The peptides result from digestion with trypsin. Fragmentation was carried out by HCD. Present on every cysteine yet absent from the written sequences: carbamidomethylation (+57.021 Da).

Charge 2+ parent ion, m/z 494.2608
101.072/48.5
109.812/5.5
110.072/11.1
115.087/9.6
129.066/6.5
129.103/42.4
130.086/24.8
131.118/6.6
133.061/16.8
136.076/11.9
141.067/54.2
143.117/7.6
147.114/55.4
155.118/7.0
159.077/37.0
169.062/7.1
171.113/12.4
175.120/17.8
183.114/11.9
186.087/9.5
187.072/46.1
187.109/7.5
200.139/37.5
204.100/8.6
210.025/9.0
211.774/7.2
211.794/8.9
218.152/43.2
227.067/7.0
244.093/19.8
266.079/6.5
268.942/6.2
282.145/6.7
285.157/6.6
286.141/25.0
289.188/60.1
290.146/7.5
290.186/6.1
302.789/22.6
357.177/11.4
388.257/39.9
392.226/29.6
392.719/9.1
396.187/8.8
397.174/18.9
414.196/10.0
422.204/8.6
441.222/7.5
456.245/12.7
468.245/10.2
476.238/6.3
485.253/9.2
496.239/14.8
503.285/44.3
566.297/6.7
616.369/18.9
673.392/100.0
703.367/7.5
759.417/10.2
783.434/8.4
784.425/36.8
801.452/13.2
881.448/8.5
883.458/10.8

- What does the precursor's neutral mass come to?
  986.507 Da. Working: subtract the proton mass 1.00728 from the m/z, then multiply by 2.

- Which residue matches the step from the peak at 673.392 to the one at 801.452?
  The difference is 128.060, which corresponds to glutamine (Q), residue mass 128.059.

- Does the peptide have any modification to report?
  Negative.

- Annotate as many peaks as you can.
  101.072  Imm-Q
129.103  y1-H2O
130.086  y1-NH3
143.117  GL-CO internal
147.114  y1
159.077  a2
169.062  b2-H2O
171.113  GL internal
186.087  QG internal
187.072  b2
200.139  y2-H2O
218.152  y2
244.093  DQ internal
286.141  GLD internal
289.188  y3
357.177  DVAA internal
388.257  y4
392.226  y8-H2O^2+
392.719  y8-NH3^2+
485.253  precursor-H2O^2+
503.285  y5
616.369  y6
673.392  y7
783.434  y8-H2O
784.425  y8-NH3
801.452  y8

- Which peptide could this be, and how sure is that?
  #1 ADQGLDVAAK, 0.99

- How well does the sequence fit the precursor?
  Calculation gives m/z 494.2589, hence an error of +3.8 ppm.

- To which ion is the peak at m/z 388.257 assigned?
  At m/z 388.257: y4, corresponding to the last 4 residues (VAAK), charge 1+.

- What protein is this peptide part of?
  Microtubule-associated protein 2 (Map2, P15146, Rattus norvegicus), residues 1037 to 1046.